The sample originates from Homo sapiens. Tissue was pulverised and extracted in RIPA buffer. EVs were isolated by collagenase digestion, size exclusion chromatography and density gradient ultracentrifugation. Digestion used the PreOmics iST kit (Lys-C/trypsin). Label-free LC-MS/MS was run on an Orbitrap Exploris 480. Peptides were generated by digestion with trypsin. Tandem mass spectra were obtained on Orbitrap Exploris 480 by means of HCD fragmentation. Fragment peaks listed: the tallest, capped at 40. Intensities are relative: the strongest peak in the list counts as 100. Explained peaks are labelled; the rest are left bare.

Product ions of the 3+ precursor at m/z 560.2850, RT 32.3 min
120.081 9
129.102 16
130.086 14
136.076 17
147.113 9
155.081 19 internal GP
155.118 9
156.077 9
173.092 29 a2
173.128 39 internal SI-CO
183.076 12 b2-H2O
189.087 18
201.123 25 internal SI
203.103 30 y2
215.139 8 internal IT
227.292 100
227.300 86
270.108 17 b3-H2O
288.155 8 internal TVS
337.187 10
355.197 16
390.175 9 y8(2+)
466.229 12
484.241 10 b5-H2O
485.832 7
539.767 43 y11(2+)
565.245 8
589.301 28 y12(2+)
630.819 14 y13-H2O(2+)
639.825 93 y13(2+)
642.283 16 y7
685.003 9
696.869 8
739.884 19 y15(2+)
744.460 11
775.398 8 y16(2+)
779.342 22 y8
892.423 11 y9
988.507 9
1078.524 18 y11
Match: EASITVSVLHGTHSGPS - confident, 99%
PTMs: none
Formula: C71H115N21O26
Intensity explained: 56%
Bonds covered: 9 of 16
Protein's organism: Homo sapiens
Observed mass: 1677.833 Da
Cleavage: one end was not made by the enzyme
Stretches of unproven order: S3-I4, S7-V8, G11-G15, P16-S17